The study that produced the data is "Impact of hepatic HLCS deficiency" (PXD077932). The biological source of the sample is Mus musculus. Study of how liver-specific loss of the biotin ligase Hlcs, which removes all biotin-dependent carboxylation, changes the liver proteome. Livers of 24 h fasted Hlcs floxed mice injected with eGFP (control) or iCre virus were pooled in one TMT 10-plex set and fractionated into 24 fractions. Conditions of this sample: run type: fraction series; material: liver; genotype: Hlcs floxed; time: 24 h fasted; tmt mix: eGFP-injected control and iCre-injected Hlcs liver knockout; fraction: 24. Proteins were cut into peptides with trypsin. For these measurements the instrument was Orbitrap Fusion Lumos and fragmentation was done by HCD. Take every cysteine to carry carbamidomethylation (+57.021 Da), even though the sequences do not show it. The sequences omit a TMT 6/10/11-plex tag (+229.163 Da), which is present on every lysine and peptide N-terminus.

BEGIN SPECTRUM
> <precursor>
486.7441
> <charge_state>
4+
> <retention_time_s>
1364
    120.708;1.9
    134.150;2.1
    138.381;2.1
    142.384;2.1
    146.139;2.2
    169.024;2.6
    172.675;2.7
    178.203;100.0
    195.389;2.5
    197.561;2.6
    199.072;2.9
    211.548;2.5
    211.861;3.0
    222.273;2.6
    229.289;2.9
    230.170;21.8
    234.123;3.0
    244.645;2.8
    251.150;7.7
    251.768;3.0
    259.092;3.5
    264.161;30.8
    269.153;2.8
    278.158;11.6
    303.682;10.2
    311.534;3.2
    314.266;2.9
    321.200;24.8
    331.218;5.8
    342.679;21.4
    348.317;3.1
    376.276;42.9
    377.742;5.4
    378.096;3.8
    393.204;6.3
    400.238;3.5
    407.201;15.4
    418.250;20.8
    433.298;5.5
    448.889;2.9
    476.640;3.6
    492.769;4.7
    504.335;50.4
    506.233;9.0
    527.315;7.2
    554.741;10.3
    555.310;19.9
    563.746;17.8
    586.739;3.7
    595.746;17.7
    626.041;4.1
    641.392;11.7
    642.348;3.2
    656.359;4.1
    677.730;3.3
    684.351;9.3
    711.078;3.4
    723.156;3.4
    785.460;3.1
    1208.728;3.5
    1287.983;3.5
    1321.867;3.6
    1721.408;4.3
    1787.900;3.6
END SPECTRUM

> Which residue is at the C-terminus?
Lysine, symbol K.

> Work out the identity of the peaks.
376.276 -> y1 +K, 504.335 -> y2 +Q, 641.392 -> y3 +H, 321.200 -> y3(2+), 377.742 -> y4(2+) +L, 492.769 -> y6(2+) +DD, 331.218 -> b1 +T, 418.250 -> b2 +S, 555.310 -> b3 +H, 278.158 -> b3(2+), 684.351 -> b4 +E, 342.679 -> b4(2+), 407.201 -> b5(2+) +E, 595.746 -> b8(2+) +M(ox)DD, 400.238 -> b2-H2O, 269.153 -> b3-H2O(2+), 586.739 -> b8-H2O(2+), 527.315 -> a3, 656.359 -> a4, 251.150 -> int(LH), 259.092 -> int(EE), 378.096 -> int(M(ox)DD), 230.170 -> cleaved tag

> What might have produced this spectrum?
1) TSHEEM(ox)DDLHQK 99%